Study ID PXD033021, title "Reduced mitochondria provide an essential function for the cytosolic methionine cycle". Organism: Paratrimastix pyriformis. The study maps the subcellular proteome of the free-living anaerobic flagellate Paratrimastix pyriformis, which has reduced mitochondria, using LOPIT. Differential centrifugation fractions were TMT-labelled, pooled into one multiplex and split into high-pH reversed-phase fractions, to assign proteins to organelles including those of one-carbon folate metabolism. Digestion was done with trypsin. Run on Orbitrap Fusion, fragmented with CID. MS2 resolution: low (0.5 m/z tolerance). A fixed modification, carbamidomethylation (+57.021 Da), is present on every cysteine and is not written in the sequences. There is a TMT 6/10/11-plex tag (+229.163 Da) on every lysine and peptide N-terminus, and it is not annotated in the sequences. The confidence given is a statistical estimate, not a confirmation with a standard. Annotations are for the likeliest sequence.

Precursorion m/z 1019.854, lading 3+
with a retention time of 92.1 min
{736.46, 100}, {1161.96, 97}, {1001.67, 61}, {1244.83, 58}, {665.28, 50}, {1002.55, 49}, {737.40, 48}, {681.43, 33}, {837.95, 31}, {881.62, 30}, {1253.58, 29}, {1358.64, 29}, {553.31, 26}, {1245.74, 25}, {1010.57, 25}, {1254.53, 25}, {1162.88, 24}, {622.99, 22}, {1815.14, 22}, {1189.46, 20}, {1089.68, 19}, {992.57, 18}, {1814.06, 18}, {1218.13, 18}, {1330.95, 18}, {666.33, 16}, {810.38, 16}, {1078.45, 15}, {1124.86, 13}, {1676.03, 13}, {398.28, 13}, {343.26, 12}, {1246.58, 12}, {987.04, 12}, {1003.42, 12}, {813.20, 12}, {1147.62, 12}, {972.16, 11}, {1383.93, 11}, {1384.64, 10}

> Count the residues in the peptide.
The peptide is 29 residues long.

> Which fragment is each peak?
y3 +PAR 343.26
y5 +PL 553.31
y7 +GA 681.43
y8 +E 810.38
y9 +A 881.62
y10 +E 1010.57
y11 +H 1147.62
y12 +P 1244.83
y12²⁺ 622.99
y16²⁺ 837.95
y23²⁺ 1161.96
y27²⁺ 1330.95
b2 +PA 398.28
b5 +PAV 665.28
b6 +A 736.46
b9 +PPA 1001.67
b13 1383.93
b17 1814.06
b21²⁺ 1124.86
b22²⁺ +E 1189.46
b24²⁺ +GA 1253.58
b26²⁺ +PL 1358.64
y10-H2O 992.57
b5 isotope 666.33
b6 isotope 737.40
b9 isotope 1002.55
y12 isotope 1245.74
b17 isotope 1815.14

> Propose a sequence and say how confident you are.
PAPAVAPPAPGVEGDEEPHEAEGAPLPAR
Confidence in the match: 0.99